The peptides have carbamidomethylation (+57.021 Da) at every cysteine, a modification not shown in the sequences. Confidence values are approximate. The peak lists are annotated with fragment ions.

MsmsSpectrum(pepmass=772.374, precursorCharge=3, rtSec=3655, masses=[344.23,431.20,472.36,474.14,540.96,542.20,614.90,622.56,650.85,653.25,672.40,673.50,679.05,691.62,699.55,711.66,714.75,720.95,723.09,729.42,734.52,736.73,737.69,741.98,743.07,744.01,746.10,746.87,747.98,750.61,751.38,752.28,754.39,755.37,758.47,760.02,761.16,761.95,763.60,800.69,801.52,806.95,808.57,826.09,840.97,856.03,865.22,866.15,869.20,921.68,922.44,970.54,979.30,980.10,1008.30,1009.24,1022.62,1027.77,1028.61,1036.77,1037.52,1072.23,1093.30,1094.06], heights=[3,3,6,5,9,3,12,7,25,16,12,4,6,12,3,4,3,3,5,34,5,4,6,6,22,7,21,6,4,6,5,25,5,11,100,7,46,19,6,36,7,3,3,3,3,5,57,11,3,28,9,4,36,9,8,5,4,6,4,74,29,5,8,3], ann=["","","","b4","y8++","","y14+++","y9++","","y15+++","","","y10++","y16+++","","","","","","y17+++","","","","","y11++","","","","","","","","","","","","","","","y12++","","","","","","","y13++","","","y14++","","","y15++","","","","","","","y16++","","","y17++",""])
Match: (carb)-SIDDLEDQLYHQLEQNRR (80%)
Measured neutral mass: 2314.100 Da

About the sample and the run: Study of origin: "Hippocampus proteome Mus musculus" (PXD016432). The sample derives from Mus musculus. Proteins were subjected to digestion with trypsin. The mass spectrometer used was Orbitrap Fusion ETD, with CID as the fragmentation method. Fragment m/z values are accurate only to about 0.5.